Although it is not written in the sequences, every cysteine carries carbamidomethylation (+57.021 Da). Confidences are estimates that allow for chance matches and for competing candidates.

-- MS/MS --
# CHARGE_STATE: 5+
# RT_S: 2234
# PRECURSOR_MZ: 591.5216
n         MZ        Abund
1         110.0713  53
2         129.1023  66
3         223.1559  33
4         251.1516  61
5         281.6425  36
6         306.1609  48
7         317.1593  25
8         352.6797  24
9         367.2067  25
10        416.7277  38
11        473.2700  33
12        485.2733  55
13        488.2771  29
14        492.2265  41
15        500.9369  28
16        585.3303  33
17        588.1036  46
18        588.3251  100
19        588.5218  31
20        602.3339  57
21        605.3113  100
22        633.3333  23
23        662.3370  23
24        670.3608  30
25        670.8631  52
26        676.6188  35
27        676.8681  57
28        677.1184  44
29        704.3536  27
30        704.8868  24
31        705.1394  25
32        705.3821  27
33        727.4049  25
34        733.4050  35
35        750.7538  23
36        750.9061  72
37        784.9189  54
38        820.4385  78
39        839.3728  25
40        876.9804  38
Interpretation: HLSSHAAKLGAQLADLHLDNKKLGEMR 0.99
Chemical formula: C127H213N41O38S
Precursor mass error: +0.0 ppm
Source protein: Ketosamine-3-kinase (FN3KRP, Q9HA64)
Location: 95-121
Measured neutral mass: 2952.572 Da
Residues whose order the peaks leave open: H1-L2, S3-H5, G10-Q12, L18-D19, N20-K21, G24-E25, M26-R27
Fragment matches: imm. H (110.0713) | a2 (223.1559) | b2 (251.1516) | b5++ (281.6425) | y2 (306.1609) | b6++ (317.1593) | b7++ (352.6797) | y6++ (367.2067) | b8++ (416.7277) | b9++ (473.2700) | y12+++ (485.2733) | y8++ (488.2771) | y4 (492.2265) | b15+++ (500.9369) | y10++ (602.3339) | y5 (605.3113) | y18+++ (670.3608) | y11++ (670.8631) | b7 (704.3536) | y12++ (727.4049) | y6 (733.4050) | y20+++ (750.7538) | b15++ (750.9061) | y13++ (784.9189) | y14++ (820.4385) | y15++ (876.9804)

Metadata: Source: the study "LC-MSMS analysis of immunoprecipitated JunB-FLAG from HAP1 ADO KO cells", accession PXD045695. Sample origin: Homo sapiens. Protein cleavage by trypsin. How were the spectra acquired? On Orbitrap Eclipse, using HCD.